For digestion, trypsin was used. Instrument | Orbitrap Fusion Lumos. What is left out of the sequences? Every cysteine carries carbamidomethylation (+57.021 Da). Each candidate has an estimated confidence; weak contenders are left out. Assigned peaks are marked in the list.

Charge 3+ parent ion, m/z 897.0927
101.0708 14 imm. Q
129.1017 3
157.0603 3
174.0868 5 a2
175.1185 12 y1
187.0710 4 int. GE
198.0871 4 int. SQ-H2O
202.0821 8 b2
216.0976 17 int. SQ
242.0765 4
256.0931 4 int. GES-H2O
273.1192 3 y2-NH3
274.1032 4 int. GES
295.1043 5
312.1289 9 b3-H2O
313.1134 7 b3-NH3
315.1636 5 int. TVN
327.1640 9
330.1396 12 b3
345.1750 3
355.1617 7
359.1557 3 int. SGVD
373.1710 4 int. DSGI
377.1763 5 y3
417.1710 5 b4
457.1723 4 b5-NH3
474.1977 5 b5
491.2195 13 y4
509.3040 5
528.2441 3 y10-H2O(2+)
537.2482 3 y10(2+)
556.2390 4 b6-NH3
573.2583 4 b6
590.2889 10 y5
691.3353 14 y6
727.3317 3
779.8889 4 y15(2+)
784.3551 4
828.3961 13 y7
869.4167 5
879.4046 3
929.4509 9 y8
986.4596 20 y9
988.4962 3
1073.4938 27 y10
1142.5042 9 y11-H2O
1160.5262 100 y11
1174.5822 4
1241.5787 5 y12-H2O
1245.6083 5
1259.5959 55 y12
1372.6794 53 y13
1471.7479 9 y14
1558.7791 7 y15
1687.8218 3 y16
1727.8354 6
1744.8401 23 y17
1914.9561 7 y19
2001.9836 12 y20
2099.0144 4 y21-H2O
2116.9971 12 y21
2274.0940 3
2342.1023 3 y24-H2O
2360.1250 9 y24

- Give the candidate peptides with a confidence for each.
  NSQSGVDSGIGESVLVSSGTHTVNSDR (confidence 99%)